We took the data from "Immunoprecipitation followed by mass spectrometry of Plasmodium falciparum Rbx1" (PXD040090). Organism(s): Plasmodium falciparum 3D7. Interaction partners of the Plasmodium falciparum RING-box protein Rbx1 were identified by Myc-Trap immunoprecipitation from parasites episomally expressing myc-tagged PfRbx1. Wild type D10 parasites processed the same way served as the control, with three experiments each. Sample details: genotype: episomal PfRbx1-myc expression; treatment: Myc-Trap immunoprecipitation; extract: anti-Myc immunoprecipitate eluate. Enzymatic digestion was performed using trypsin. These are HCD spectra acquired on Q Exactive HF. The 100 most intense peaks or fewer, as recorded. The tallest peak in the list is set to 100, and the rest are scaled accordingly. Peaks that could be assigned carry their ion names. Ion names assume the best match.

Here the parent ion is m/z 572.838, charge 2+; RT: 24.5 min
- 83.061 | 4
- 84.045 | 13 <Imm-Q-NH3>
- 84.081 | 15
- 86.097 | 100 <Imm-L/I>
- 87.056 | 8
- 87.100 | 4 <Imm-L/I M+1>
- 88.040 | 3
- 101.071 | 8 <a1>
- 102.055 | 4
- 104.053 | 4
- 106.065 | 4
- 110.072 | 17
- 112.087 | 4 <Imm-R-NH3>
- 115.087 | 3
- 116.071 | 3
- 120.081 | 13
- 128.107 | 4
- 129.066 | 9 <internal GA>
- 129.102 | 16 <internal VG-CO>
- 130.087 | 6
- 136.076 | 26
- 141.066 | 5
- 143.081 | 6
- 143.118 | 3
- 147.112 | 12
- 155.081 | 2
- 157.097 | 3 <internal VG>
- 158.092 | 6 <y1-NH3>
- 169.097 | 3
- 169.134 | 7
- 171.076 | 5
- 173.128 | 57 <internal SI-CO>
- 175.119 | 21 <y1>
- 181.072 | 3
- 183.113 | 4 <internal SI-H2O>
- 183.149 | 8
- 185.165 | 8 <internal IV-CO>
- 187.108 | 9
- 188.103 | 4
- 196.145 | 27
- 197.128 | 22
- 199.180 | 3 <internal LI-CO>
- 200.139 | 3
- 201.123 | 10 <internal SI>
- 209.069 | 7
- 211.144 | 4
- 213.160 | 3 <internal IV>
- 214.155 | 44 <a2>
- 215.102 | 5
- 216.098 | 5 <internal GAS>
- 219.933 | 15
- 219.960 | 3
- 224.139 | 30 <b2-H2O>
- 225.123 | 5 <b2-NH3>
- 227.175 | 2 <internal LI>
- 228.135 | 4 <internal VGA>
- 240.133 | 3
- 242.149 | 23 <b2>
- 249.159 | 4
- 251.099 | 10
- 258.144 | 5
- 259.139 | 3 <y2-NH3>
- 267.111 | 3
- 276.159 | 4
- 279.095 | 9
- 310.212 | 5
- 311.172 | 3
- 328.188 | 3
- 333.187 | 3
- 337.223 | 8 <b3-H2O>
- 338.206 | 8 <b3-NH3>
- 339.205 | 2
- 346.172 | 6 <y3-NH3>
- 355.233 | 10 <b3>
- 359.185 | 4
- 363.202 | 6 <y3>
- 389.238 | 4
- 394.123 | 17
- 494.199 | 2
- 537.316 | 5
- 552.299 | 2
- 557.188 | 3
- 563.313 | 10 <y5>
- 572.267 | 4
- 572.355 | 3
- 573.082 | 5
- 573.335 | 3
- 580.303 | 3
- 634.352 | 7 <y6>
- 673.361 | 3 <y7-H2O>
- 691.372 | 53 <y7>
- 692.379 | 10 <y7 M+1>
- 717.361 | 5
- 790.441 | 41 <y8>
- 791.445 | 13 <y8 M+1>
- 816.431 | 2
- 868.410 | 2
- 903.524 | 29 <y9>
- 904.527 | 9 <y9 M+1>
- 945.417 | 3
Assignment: QLIVGASISTR (99%)
Modified residues: none; Molecular formula: C49H89N15O16; Calculated mass: 1143.6612 Da; Cleavages seen: 7 of 10; Protein's organism: Plasmodium falciparum; Stretches of unproven order: Q1-L2, S7-I8, S9-T10